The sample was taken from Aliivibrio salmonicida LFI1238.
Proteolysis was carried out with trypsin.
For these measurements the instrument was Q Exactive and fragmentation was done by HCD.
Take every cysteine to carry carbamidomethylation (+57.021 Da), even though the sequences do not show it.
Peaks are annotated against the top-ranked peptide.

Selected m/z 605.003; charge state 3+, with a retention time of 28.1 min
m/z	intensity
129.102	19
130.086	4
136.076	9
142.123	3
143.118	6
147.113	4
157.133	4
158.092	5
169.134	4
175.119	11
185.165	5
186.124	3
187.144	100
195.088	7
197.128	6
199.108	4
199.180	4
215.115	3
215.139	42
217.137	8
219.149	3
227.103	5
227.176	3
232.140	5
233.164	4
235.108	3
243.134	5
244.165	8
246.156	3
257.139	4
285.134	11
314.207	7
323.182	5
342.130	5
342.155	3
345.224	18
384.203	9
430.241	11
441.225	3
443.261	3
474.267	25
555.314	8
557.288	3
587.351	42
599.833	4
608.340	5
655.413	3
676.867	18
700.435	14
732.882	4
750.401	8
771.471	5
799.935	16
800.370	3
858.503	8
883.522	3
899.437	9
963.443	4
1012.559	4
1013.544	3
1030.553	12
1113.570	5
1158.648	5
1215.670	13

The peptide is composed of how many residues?
Residue count: 17.

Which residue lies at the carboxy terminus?
Arginine (R).

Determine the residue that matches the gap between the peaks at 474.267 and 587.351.
The peaks are 113.084 apart, matching leucine or isoleucine (L/I) with residue mass 113.084.

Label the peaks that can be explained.
175.12	y1+
232.14	y2+
345.22	y3+
474.27	y4+
587.35	y5+
700.44	y6+
771.47	y7+
858.50	y8+
1030.55	y10+
1158.65	y11+
1215.67	y12+
608.34	y12++
676.87	y13++
750.40	y14++
799.94	y15++
215.14	b2+
314.21	b3+
1113.57	b11+
557.29	b11++
158.09	y1-NH3+
215.12	y2-NH3+
197.13	b2-H2O+
443.26	b4-H2O+
187.14	a2+
186.12	GK internal
195.09	HG internal
199.18	IL-CO internal
227.18	IL internal
243.13	LE internal
257.14	FH-CO internal
285.13	FH internal
323.18	HGK internal
342.16	FHG internal
384.20	VFH internal
441.23	VFHG internal

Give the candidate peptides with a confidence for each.
* TIVFHGKGDSAILELGR	99%

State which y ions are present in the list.
y1, y2, y3, y4, y5, y6, y7, y8, y10, y11, y12, y13, y14 and y15.

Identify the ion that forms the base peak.
m/z 187.144 corresponds to a2+, i.e. the first 2 residues (TI), charge 1+, minus CO.

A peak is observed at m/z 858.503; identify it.
The peak at m/z 858.503 is assigned to y8+, which represents the last 8 residues (SAILELGR), charge 1+.